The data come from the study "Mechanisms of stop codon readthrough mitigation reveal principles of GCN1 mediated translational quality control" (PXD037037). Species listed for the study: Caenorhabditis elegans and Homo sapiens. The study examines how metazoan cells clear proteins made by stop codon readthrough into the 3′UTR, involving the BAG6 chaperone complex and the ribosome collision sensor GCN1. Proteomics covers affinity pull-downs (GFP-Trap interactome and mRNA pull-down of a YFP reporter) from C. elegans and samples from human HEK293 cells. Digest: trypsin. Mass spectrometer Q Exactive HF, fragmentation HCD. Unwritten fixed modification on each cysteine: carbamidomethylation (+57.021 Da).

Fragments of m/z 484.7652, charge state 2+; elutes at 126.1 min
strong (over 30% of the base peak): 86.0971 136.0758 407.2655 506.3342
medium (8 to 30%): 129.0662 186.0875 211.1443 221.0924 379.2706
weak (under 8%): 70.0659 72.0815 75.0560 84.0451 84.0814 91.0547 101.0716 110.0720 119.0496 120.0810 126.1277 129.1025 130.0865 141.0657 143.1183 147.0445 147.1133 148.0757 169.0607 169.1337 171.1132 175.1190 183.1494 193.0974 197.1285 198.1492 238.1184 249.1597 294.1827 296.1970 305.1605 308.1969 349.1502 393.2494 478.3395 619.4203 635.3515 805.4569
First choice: YGIEALFR (very likely, 95%)
PTMs: none | Chemical formula: C46H69N11O12 | Mass error: +3.2 ppm | Bonds covered: 4 of 7 | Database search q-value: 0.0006 | Taxon: Caenorhabditis elegans | Measured neutral mass: 967.516 Da | Residues the ladder does not order: E4-F7
Matched peaks: 175.1190 [y1] | 635.3515 [y5] | 805.4569 [y7] | 221.0924 [b2] | 305.1605 [y2-17] | 193.0974 [a2] | 143.1183 [internal-GI-28] | 171.1132 [internal-GI] | 84.0451 [imm. E-18] | 86.0971 [imm. L/I] | 120.0810 [imm. F] | 136.0758 [imm. Y]